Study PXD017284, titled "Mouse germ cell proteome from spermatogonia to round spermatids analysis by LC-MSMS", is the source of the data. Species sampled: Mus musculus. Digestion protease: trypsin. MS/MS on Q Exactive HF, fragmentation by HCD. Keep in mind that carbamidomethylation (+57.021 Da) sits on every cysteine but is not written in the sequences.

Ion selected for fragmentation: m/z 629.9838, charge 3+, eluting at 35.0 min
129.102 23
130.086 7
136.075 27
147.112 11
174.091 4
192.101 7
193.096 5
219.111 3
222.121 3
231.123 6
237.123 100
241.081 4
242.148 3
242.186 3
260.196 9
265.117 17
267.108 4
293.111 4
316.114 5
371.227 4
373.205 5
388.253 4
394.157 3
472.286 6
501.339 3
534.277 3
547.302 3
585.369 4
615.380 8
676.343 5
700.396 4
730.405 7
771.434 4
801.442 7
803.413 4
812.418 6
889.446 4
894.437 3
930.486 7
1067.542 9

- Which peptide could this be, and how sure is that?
  TYEEGLKHEAN(deam)NLQLK (95%)

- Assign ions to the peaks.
  147.11 -> y1 +K | 260.20 -> y2 +L | 388.25 -> y3 +Q | 501.34 -> y4 +L | 615.38 -> y5 +N | 730.41 -> y6 +N(deam) | 801.44 -> y7 +A | 930.49 -> y8 +E | 1067.54 -> y9 +H | 534.28 -> y9^2 | 812.42 -> y14^2 | 265.12 -> b2 +TY | 394.16 -> b3 +E | 129.10 -> y1-H2O | 130.09 -> y1-NH3 | 242.19 -> y2-H2O | 371.23 -> y3-NH3 | 803.41 -> y14-H2O^2 | 237.12 -> a2 | 242.15 -> LQ internal | 267.11 -> HE internal | 293.11 -> YE internal | 316.11 -> EEG internal | 136.08 -> immonium Y

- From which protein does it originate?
  Stress-induced-phosphoprotein 1 (Stip1, Q60864), residues 94 to 109.

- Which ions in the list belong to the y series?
  y1, y2, y3, y4, y5, y6, y7, y8, y9 and y14.

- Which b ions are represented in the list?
  b2 and b3.